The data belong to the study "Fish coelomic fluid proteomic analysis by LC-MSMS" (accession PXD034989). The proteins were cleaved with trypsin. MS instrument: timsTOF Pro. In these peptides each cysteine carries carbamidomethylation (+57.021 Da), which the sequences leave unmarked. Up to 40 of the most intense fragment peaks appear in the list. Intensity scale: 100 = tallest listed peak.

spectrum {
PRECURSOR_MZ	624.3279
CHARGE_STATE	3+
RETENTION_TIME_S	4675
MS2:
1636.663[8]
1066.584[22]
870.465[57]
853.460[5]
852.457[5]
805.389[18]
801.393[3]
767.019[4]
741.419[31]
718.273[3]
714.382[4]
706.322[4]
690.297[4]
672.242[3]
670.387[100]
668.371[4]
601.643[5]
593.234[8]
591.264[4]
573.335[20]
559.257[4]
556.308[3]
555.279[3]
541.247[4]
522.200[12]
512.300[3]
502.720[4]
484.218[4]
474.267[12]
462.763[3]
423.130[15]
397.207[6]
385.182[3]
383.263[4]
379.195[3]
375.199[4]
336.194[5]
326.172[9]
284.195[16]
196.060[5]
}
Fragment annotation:
m/z 284.195: b3
m/z 326.172: internal PVE
m/z 375.199: y3
m/z 383.263: b4
m/z 397.207: internal PVEA
m/z 423.130: internal FCD
m/z 474.267: y4
m/z 522.200: internal VFCD
m/z 556.308: y5-NH3
m/z 573.335: y5
m/z 670.387: y6
m/z 741.419: y7
m/z 805.389: b7
m/z 852.457: y8-H2O
m/z 870.465: y8
m/z 1066.584: y10
Candidate peptides:
1. VLAVFCDPVEAPVVAER [99%]
Error: -2.1 ppm
Bonds covered: 9 of 16
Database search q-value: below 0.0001
Measured neutral mass: 1869.962 Da
Order not fixed by the main ion series: V1-A3, F5-D7, P8-V9, A15-R17